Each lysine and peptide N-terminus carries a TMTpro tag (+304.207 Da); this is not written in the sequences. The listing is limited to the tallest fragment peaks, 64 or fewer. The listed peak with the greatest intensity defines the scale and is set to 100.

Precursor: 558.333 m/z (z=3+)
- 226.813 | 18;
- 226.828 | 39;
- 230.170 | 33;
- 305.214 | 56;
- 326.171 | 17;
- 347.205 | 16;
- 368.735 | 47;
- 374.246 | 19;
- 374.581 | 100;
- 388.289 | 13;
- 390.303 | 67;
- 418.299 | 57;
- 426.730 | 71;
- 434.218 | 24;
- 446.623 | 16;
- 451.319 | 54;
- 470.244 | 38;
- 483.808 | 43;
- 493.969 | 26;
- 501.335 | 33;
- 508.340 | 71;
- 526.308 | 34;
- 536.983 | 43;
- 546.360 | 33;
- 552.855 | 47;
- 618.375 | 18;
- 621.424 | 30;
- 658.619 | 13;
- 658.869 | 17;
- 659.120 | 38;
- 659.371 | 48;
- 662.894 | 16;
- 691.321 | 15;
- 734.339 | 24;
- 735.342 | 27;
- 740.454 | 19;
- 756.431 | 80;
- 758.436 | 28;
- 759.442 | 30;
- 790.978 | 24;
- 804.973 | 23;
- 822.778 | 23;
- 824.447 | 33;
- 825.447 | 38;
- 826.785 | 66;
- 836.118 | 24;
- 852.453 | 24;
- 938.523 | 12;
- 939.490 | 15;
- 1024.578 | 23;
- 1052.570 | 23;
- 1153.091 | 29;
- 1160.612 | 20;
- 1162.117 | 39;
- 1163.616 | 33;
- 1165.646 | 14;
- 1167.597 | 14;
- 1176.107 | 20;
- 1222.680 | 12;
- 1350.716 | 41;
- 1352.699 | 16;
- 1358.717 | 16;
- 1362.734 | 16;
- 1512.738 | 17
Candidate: RFEDSIIGK 0.98
PTMs: only the fixed ones
Molecular formula: C63[13C]14H127N15[15N]4O21
Monoisotopic mass: 1671.9805 Da
Cleavages seen: 5 of 8
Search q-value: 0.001
Protein's organism: Bdellovibrio bacteriovorus
Annotation:
y1: 451.319
y2: 508.340
y3: 621.424
b4: 852.453
b4²⁺: 426.730
b5: 939.490
b5²⁺: 470.244
b6: 1052.570
b7: 1165.646
b8: 1222.680
a6: 1024.578
intact tag: 305.214

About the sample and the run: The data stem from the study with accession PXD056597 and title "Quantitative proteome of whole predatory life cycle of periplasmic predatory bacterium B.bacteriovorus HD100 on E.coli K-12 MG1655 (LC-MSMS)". The sample originates from Bdellovibrio bacteriovorus HD100. Sample conditions: strain: HD100 and K-12 MG1655; material: cell pellet; genotype: wild type; medium: Ca/HEPES buffer. The peptides come from proteins digested with trypsin. Data acquired on Orbitrap Fusion Lumos.